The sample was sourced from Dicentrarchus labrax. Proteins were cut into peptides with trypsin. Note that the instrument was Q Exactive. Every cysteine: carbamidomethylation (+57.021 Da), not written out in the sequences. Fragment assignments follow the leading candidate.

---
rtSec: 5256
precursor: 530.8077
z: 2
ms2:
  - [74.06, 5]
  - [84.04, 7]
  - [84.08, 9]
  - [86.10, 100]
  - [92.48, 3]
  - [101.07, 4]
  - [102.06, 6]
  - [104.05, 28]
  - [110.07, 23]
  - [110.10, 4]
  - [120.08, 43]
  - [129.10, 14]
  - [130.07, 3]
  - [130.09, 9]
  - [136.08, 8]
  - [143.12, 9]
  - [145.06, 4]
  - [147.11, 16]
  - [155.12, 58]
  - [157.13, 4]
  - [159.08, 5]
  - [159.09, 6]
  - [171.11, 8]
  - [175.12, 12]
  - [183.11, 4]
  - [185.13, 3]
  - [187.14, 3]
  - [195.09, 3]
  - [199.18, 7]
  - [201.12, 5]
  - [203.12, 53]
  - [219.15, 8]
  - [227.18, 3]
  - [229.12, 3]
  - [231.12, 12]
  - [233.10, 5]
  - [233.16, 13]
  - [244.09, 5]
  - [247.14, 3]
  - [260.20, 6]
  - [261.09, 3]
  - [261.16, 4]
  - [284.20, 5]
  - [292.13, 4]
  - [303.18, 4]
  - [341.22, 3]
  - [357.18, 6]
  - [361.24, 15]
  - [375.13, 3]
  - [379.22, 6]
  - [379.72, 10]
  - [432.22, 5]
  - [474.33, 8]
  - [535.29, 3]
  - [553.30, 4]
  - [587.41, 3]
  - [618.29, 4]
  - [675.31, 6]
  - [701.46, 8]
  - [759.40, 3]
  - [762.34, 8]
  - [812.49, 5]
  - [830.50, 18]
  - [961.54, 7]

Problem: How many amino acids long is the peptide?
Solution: The peptide is 9 residues long.

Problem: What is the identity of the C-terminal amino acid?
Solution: Lysine, i.e. K.

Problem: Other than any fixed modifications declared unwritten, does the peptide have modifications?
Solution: No modification to report.

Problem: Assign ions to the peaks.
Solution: 74.06 imm(T) | 84.04 imm(E-H2O) | 84.08 imm(K-NH3) | 86.10 imm(L/I) | 102.06 imm(E) | 104.05 imm(M) | 129.10 y1-H2O | 130.09 y1-NH3 | 147.11 y1 | 199.18 internal-LL-CO | 203.12 a2 | 227.18 internal-LL | 231.12 b2 | 233.10 internal-ME-CO | 244.09 internal-EN | 260.20 y2 | 261.09 internal-ME | 341.22 internal-NLL | 357.18 internal-ENL | 361.24 y3 | 375.13 internal-MEN | 474.33 y4 | 587.41 y5 | 701.46 y6 | 812.49 y7-H2O | 830.50 y7 | 961.54 y8

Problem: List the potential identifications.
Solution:
* VMENLLTLK (almost certain)

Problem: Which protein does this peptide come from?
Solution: Rho guanine nucleotide exchange factor (GEF) 1 (arhgef1, A0A8C4DE80), residues 761 to 769.

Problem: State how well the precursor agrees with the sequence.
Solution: The expected m/z is 530.8072, making the error +1.0 ppm.